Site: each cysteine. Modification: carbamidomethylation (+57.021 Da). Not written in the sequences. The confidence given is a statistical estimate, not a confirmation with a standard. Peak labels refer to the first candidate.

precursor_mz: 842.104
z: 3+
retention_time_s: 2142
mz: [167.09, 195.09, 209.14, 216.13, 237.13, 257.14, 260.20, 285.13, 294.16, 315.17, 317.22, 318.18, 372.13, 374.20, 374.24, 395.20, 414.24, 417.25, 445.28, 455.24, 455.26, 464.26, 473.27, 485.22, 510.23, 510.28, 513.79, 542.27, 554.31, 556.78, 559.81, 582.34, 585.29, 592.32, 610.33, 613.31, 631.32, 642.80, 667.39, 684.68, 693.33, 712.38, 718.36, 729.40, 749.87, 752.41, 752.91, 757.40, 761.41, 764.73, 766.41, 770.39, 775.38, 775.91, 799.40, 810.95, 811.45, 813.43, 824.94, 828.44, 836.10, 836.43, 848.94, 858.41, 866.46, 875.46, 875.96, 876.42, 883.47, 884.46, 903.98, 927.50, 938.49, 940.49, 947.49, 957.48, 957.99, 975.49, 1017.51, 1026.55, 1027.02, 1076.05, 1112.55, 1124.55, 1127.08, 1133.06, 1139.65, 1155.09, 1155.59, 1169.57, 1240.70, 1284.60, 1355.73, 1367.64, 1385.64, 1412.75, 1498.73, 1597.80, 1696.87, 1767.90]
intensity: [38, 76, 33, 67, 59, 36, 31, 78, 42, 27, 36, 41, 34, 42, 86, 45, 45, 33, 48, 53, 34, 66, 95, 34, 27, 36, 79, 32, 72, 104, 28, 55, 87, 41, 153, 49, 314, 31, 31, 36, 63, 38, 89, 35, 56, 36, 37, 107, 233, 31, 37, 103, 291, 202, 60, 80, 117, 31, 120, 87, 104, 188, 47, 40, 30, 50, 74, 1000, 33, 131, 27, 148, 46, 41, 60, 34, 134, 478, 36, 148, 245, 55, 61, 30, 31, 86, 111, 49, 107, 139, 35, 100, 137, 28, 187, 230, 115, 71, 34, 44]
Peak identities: y2 +IK (260.20) | y3 +G (317.22) | y4 +G (374.24) | y6 +PC (631.32) | y7 +S (718.36) | y8 +G (775.38) | y9 +T (876.42) | y10 +V (975.49) | y11 +H (1112.55) | y11++ (556.78) | y12 +G (1169.57) | y12++ (585.29) | y13 +D (1284.60) | y13++ (642.80) | y14 +T (1385.64) | y14++ (693.33) | y15 +I (1498.73) | y15++ (749.87) | y16 +V (1597.80) | y16++ (799.40) | y17 +V (1696.87) | y17++ (848.94) | y18 +A (1767.90) | y18++ (884.46) | y19++ +F (957.99) | y23++ (1155.09) | y23+++ (770.39) | b2 +SK (216.13) | b4 +GT (374.20) | b5 +V (473.27) | b6 +H (610.33) | b7 +F (757.40) | b8 +A (828.44) | b9 +V (927.50) | b9++ (464.26) | b10++ +V (513.79) | b11 +I (1139.65) | b12 +T (1240.70) | b13 +D (1355.73) | b14 +G (1412.75) | b16++ +HV (824.94) | b17++ +T (875.46) | b18++ +G (903.98) | b19++ +S (947.49) | b23++ (1133.06) | y9-H2O (858.41) | y10-H2O (957.48) | y14-H2O (1367.64) | y20-H2O++ (1017.51) | b5-H2O (455.26) | b6-H2O (592.32) | b15-H2O++ (766.41) | b17-H2O++ (866.46) | b19-H2O++ (938.49) | b23-NH3++ (1124.55) | a5 (445.28) | a6 (582.34) | a7 (729.40) | parent-H2O+++ (836.10) | parent-NH3+++ (836.43) | int(GH-CO) (167.09) | int(GH) (195.09) | int(VH-CO) (209.14) | int(VH) (237.13) | int(HF-CO) (257.14) | int(HF) (285.13) | int(GHV) (294.16) | int(FAV) (318.18) | int(PCGG) (372.13) | int(GTVH) (395.20) | int(FAVV) (417.25) | int(VHFA) (455.24) | int(PCGGI) (485.22) | b17++ isotope (875.96) | y23++ isotope (1155.59)
Matches:
1. SKGTVHFAVVITDGHVTGSPCGGIK (0.99)
Mods: only the fixed ones
Monoisotopic mass: 2523.2904 Da
Explained intensity: 81%
Bonds covered: 20 of 24
Source protein: Collagen alpha-2(VI) chain (COL6A2, P12110)
Location: 150-174

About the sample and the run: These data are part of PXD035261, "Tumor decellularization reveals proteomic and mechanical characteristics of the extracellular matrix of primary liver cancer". Species: Homo sapiens. Decellularized ECM scaffolds homogenized, reduced (DTT), alkylated (CAA), deglycosylated (PNGase F), trypsin digested in SDC, C18 stage-tip desalted; nanoLC-MS/MS on ReproSil C18, 90 min gradient, Orbitrap Fusion Lumos, positive mode, DDA with HCD. The proteins had been digested by trypsin. Data were collected with HCD fragmentation on Orbitrap Fusion Lumos.